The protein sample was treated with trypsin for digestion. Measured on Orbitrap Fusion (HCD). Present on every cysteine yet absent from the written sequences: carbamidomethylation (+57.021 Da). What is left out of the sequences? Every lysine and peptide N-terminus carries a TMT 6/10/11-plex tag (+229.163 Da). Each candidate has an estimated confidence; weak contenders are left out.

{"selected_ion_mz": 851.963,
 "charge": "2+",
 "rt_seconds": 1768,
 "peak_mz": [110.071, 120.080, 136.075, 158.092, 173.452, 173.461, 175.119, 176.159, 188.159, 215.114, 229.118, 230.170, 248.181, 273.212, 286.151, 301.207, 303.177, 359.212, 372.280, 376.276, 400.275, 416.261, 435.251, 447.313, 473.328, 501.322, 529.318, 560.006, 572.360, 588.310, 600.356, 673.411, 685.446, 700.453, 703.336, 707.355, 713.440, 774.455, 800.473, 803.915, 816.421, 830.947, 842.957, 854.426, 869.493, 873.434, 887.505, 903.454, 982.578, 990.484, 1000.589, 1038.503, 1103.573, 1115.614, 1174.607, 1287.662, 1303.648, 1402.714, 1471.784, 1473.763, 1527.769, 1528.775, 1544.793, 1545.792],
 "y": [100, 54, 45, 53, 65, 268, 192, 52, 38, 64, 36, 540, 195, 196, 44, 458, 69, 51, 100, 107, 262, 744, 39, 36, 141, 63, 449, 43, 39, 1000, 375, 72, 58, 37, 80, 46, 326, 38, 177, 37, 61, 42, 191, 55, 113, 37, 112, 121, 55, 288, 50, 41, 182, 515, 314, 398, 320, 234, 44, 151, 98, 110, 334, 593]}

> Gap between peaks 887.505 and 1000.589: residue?
With a residue mass of 113.084, leucine or isoleucine (L/I) matches the gap of 113.084.

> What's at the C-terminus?
Arginine [R].

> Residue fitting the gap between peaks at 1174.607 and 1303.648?
The match is glutamate (E): gap 129.041, residue mass 129.043.

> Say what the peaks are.
y1-NH3 158.092, y1 175.119, y2-NH3 215.114, internal-VE 229.118, intact tag 230.170, a1 273.212, y3-NH3 286.151, b1 301.207, y3 303.177, a2 372.280, b2 400.275, y4 416.261, a3 501.322, b3 529.318, a4 572.360, y6 588.310, b4 600.356, a5 685.446, y7 703.336, b5 713.440, b6 800.473, y8 816.421, precursor-H2O(2+) 842.957, b7-H2O 869.493, b7 887.505, y9 903.454, b8-H2O 982.578, y10 990.484, b8 1000.589, y11 1103.573, b9 1115.614, y12 1174.607, b11 1287.662, y13 1303.648, y14 1402.714, b13 1471.784

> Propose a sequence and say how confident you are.
- AVEALSSLDGDLAGR - confident

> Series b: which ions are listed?
b1, b2, b3, b4, b5, b6, b7, b8, b9, b11 and b13.

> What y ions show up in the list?
y1, y3, y4, y6, y7, y8, y9, y10, y11, y12, y13 and y14.

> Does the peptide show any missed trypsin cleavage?
No, none.

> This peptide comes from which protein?
Creatine kinase B-type (CKB, P12277), residues 158 to 172.